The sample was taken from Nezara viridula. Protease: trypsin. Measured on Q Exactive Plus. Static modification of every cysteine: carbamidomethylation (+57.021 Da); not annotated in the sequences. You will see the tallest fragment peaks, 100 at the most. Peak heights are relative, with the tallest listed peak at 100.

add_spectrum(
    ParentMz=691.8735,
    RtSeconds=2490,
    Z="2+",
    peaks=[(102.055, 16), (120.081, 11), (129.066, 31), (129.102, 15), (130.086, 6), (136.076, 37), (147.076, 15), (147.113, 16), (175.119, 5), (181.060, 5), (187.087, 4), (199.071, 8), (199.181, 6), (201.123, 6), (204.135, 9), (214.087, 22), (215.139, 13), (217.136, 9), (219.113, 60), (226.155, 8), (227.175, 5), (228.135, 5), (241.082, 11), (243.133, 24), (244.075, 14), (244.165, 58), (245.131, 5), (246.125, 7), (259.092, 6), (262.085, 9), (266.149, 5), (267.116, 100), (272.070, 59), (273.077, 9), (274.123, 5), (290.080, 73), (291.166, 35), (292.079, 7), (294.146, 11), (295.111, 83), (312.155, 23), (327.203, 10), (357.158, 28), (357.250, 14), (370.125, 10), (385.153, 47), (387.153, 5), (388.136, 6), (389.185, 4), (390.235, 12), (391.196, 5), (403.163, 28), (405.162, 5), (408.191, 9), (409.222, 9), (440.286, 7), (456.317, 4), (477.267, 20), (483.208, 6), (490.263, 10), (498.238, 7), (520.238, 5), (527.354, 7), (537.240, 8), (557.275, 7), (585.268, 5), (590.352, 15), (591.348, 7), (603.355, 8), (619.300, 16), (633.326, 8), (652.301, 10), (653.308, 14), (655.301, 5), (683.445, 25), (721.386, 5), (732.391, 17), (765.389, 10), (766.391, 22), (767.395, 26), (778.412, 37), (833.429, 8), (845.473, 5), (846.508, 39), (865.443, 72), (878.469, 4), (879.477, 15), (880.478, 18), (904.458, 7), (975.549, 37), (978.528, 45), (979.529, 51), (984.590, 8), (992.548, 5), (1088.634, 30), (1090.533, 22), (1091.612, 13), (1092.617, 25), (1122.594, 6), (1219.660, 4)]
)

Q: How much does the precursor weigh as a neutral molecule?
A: M = (m/z − 1.00728) × 2 = 1381.732 Da.

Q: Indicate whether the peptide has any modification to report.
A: No, there is none to report.

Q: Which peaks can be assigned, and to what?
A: 147.113 [y(1)], 244.165 [y(2)], 357.250 [y(3)], 456.317 [y(4)], 527.354 [y(5)], 683.445 [y(7)], 846.508 [y(8)], 975.549 [y(9)], 1088.634 [y(10)], 295.111 [b(2)], 408.191 [b(3)], 537.240 [b(4)], 129.102 [y(1)-H2O], 130.086 [y(1)-NH3], 226.155 [y(2)-H2O], 267.116 [a(2)], 228.135 [internal GVA], 327.203 [internal GVAV], 391.196 [internal YGVA], 102.055 [E immonium], 136.076 [Y immonium]

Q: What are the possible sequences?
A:
* YMIEYGVAVIPK (0.99)
Likely interfering peptide: ECILSGMLSVSGK [z=2] - 204.135 [y(2)], 290.080 [b(2)], 291.166 [y(3)], 390.235 [y(4)], 403.163 [b(3)], 477.267 [y(5)], 590.352 [y(6)], 721.386 [y(7)], 778.412 [y(8)], 865.443 [y(9)], 978.528 [y(10)], 1090.533 [b(10)], 1091.612 [y(11)]